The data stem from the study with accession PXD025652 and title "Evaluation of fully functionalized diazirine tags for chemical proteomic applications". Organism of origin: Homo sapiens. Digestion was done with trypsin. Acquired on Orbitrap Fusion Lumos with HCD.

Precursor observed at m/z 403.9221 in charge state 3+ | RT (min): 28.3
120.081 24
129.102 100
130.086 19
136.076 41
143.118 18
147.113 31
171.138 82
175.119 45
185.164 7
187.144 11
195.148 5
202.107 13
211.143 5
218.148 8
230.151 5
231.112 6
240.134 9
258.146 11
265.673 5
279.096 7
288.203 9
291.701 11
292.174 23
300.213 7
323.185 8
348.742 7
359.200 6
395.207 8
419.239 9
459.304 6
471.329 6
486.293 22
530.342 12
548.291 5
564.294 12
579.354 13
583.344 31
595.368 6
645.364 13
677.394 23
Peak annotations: {"147.113": "y1", "486.293": "y4", "583.344": "y5", "292.174": "y5^2+", "230.151": "b2", "129.102": "y1-H2O", "130.086": "y1-NH3", "258.146": "y2-H2O"}
Peptide call: KTKVGLPPLEK [90%]
Mods: none; Molecular formula: C56H100N14O15; Calculated mass: 1208.7493 Da; Share of listed intensity explained: 35%; Bond coverage: 4 of 10; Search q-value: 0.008; From protein: Trifunctional enzyme subunit beta, mitochondrial (HADHB, P55084); Residues: 406-416; Taxon: Homo sapiens; Order taken from the database: K1-T2, K3-L6, P8-E10